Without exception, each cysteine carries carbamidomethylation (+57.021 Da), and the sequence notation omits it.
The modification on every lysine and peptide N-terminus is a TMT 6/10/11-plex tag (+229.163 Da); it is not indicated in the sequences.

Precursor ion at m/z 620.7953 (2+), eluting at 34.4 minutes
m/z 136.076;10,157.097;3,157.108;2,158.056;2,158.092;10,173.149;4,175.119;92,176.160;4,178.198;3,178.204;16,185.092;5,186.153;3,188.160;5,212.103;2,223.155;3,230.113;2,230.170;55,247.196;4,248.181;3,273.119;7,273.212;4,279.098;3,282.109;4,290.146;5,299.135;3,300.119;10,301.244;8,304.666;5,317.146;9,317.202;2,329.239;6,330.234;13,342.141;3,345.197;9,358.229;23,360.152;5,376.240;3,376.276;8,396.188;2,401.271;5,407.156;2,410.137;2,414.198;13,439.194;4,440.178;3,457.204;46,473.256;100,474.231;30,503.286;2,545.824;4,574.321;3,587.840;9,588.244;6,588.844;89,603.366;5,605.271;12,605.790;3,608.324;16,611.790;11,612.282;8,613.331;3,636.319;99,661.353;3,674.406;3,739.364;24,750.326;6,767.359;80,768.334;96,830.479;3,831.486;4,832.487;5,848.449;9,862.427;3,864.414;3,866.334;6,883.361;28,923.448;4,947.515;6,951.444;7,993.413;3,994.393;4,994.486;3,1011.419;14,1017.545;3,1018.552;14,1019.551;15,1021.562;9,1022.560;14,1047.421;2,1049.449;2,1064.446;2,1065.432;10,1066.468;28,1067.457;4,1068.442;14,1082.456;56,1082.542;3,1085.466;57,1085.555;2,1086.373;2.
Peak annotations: 175.119 is y1, 290.146 is y2, 474.231 is y4, 605.271 is y5, 768.334 is y6, 883.361 is y7, 358.229 is b1, 473.256 is b2, 636.319 is b3, 767.359 is b4, 864.414 is b5, 951.444 is b6, 1066.468 is b7, 157.108 is y1-H2O, 158.092 is y1-NH3, 273.119 is y2-NH3, 360.152 is y3-NH3, 457.204 is y4-NH3, 588.244 is y5-NH3, 866.334 is y7-NH3, 750.326 is b4-NH3, 1049.449 is b7-NH3, 330.234 is a1, 608.324 is a3, 739.364 is a4, 923.448 is a6, 611.790 is prec-H2O^2, 612.282 is prec-NH3^2, 157.097 is internal PS-CO, 185.092 is internal PS, 279.098 is internal DY, 282.109 is internal PSD-H2O, 300.119 is internal PSD, 410.137 is internal DYM, 136.076 is Y immonium, 230.170 is cleaved tag
Peptide: QDYMPSDR
Match probability: 0.99
PTMs: only the fixed ones | Molecular formula: C49[13C]4H82N13[15N]O18S | Monoisotopic mass: 1239.5757 Da | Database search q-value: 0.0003 | Species: Mus musculus | Measured neutral mass: 1239.576 Da | Order not fixed by the main ion series: none

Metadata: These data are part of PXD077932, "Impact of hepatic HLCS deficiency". Source species: Mus musculus. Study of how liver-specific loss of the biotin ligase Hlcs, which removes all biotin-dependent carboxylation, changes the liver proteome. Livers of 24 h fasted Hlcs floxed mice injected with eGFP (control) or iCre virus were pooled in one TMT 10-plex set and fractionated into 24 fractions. Recorded for this sample: run type: fraction series; material: liver; genotype: Hlcs floxed; time: 24 h fasted; tmt mix: eGFP-injected control and iCre-injected Hlcs liver knockout; fraction: 9. The protease used was trypsin. The instrument was Orbitrap Fusion Lumos, and the fragmentation method was HCD.